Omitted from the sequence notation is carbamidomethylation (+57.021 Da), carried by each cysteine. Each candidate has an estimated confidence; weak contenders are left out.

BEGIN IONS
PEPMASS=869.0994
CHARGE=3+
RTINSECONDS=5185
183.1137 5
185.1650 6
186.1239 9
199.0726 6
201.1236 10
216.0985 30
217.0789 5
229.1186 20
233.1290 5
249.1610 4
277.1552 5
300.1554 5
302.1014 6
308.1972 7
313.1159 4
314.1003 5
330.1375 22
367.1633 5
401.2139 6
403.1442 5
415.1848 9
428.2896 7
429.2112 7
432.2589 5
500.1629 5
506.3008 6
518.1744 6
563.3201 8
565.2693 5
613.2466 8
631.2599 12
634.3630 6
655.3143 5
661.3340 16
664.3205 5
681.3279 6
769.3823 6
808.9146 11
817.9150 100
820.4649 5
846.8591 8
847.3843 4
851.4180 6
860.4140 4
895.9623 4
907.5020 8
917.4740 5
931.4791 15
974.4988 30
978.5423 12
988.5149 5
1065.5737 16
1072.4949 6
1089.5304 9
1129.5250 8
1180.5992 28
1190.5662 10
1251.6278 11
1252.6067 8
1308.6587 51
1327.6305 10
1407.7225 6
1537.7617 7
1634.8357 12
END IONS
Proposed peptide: LDADSEIAGVPPIHTDGPGEAGPYVK, 99%
Mods: none | Calculated monoisotopic mass: 2604.2708 Da | Explained intensity: 51% | Backbone bonds with an ion: 16 of 25 | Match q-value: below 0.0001 | Precursor neutral mass: 2604.276 Da | Order taken from the database: L1-D2, S5-E6, G9-V10, P12-I13, P18-E20, P23-K26
Peaks accounted for: 817.9150 y16^2+, 974.4988 y10, 229.1186 b2, 661.3340 internal PPIHTD, 931.4791 y19^2+, 631.2599 b6, 1634.8357 y16, 808.9146 y16-H2O^2+, 1190.5662 y12, 1327.6305 y13, 201.1236 a2, 415.1848 b4, 1089.5304 y11, 563.3201 y5, 613.2466 b6-H2O, 308.1972 internal PPI, 1537.7617 y15, 634.3630 y6, 506.3008 y4, 769.3823 y15^2+, 302.1014 internal DAD, 1072.4949 y11-NH3, 300.1554 b3, 403.1442 internal ADSE, 664.3205 y13^2+, 655.3143 y13-H2O^2+, 917.4740 y9, 895.9623 y18^2+

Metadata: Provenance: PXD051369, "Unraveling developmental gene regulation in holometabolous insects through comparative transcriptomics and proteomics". The sample comes from Bombyx mori. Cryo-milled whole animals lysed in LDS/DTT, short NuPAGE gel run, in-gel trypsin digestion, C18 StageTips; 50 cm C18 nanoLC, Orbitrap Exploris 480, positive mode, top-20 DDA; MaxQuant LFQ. Proteolytic enzyme: trypsin. These are HCD spectra acquired on Orbitrap Exploris 480.